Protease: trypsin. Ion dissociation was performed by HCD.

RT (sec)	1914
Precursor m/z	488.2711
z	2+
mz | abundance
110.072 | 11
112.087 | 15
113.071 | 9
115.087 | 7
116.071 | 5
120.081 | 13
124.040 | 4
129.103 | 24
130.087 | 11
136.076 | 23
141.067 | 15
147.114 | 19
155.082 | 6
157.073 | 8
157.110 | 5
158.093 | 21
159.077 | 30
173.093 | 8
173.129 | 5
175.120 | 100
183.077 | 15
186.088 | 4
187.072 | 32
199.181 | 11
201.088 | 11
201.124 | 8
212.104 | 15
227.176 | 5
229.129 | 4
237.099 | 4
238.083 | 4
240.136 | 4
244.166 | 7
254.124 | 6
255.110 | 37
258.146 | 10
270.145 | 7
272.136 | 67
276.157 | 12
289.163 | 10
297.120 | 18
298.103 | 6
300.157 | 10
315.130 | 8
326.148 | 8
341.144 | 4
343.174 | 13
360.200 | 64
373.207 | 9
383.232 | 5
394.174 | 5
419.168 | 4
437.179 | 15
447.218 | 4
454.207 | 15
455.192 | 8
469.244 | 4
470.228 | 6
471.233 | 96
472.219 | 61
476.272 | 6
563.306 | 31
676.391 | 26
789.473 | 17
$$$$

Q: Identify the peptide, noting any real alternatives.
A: GELLSSIEK [0.99]

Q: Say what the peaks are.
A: 129.103: y_1-H2O; 130.087: y_1-NH3; 147.114: y_1; 159.077: a_2; 187.072: b_2; 258.146: y_2-H2O; 276.157: y_2; 300.157: b_3; 476.272: y_4; 563.306: y_5; 676.391: y_6; 789.473: y_7